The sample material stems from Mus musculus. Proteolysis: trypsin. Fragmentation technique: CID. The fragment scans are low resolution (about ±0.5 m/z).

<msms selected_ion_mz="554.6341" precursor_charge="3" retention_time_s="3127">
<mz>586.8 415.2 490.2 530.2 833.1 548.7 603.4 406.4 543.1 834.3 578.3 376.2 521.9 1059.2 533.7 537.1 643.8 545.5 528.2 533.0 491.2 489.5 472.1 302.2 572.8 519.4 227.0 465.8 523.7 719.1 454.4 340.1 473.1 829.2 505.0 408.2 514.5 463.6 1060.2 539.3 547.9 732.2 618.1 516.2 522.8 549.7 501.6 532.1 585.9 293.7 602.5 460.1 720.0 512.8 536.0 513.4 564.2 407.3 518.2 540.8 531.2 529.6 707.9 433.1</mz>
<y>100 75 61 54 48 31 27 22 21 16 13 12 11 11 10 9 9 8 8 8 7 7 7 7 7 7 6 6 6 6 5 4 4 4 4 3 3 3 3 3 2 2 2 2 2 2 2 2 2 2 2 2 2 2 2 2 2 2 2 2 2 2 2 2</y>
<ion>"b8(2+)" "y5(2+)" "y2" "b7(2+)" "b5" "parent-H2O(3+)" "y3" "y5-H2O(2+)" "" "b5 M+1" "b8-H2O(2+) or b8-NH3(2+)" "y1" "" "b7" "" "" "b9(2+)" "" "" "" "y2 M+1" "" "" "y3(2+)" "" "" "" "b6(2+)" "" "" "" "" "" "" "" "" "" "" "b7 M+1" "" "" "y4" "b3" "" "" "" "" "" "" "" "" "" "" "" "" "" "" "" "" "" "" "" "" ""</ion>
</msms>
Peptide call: (+229.16)-SDWTNPEINK(+229.16), confident, 99%
Formula: C68[13C]8H118N16[15N]2O23 | Theoretical neutral mass: 1660.8826 Da | Error: -1.3 ppm | Explained intensity: 72% | Precursor neutral mass: 1660.880 Da | Order not fixed by the main ion series: S1-W3, T4-N5